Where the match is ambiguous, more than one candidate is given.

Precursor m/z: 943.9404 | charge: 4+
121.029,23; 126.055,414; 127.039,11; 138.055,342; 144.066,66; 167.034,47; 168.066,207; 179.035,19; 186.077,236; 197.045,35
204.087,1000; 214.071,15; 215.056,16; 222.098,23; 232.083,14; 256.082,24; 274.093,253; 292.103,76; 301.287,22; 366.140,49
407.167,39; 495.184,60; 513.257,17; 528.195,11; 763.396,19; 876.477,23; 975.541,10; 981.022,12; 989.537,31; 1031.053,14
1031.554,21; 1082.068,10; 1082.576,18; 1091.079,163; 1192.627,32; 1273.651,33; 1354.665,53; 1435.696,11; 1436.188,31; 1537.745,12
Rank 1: NSFN[+1792.6508]ISNLLVLHLSHNR isolated at M+2
Match confidence: 90%
PTMs: an N-glycan of composition HexNAc5Hex3NeuAc1 on N4; Elemental formula: C156H252N34O73; Share of listed intensity explained: 76%; Bond coverage: 4 of 16; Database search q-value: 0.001; Species: Homo sapiens; Order not shown by the fragments: N1-L9, H12-L13, S14-R17
Identified fragments: 138.055 HexNAc fragment oxonium, 144.066 HexNAc fragment oxonium, 168.066 HexNAc-2H2O oxonium, 186.077 HexNAc-H2O oxonium, 204.087 HexNAc oxonium, 274.093 NeuAc-H2O oxonium, 292.103 NeuAc oxonium, 366.140 HexHexNAc oxonium, 513.257 y4, 528.195 Hex2HexNAc oxonium, 763.396 y6, 876.477 y7, 975.541 y8, 989.537 Y0++, 1091.079 Y1++, 1192.627 Y2++, 1273.651 Y3++, 1354.665 Y4++, 1435.696 Y5++, 1436.188 Y5++ isotope

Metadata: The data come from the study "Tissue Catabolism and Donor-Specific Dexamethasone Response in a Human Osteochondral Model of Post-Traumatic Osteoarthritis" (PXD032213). Taxonomy: Homo sapiens. The sample: material: articular cartilage; clinical group: normal (Collins grade 0-1); treatment: no treatment; time: 21 days culture; medium: low-glucose phenol red-free DMEM. Protease used: trypsin. Fragmentation was carried out by HCD, with Q Exactive HF-X as the instrument.